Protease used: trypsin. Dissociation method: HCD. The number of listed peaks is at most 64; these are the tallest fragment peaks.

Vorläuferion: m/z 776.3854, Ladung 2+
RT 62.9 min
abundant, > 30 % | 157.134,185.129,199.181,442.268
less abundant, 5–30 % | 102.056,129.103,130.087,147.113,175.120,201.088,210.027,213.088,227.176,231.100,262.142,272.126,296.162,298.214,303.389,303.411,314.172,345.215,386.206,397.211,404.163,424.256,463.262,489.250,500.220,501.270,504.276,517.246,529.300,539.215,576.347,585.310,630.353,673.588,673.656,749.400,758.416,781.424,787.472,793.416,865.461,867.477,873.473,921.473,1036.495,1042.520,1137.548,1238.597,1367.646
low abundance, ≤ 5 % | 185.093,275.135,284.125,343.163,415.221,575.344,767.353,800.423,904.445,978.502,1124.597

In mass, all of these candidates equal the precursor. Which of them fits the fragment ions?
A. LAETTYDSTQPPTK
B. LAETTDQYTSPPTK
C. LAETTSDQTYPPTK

Choose B, LAETTDQYTSPPTK. b and y ions matched: 11 for A, 15 for B and 10 for C.

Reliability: almost certain, 99%
Fragment annotation: 102.056 = imm(E) | 129.103 = y1-H2O | 130.087 = y1-NH3 | 147.113 = y1 | 157.134 = a2 | 185.093 = int(SP) | 185.129 = b2 | 201.088 = int(AE) | 213.088 = int(ET-H2O) | 231.100 = int(ET) | 296.162 = b3-H2O | 314.172 = b3 | 345.215 = y3 | 397.211 = y7++ | 415.221 = b4 | 424.256 = y4-H2O | 442.268 = y4 | 529.300 = y5 | 630.353 = y6 | 793.416 = y7 | 904.445 = y8-NH3 | 921.473 = y8 | 1036.495 = y9 | 1137.548 = y10 | 1238.597 = y11 | 1367.646 = y12